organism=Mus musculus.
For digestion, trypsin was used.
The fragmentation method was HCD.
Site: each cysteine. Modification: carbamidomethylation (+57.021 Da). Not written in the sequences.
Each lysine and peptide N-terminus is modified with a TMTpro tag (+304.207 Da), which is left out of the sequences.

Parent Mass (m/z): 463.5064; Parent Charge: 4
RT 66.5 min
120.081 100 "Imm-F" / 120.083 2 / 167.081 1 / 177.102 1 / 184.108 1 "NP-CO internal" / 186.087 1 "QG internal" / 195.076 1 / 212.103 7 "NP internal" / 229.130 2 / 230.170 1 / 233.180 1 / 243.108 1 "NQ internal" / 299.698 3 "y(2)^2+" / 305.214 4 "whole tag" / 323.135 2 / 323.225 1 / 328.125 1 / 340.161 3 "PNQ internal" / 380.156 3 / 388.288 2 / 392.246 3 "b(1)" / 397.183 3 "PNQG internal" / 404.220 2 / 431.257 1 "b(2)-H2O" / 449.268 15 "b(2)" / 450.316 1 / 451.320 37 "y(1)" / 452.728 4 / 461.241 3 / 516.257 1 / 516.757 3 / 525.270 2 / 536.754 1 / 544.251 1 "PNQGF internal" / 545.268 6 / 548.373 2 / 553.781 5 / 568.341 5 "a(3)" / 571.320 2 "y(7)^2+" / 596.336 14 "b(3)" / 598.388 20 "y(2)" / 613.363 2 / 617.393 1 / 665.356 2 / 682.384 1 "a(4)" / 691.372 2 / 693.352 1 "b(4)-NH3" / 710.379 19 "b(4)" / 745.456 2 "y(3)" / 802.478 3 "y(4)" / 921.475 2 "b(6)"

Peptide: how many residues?
11 residues.

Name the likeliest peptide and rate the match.
- SGFNPNQGFFK: 99%

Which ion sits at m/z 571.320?
It is y(7)^2+ at m/z 571.320: the last 7 residues (PNQGFFK), charge 2+.

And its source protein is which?
Ubiquitin-protein ligase E3C (Ube3c, Q80U95), residues 783 to 793.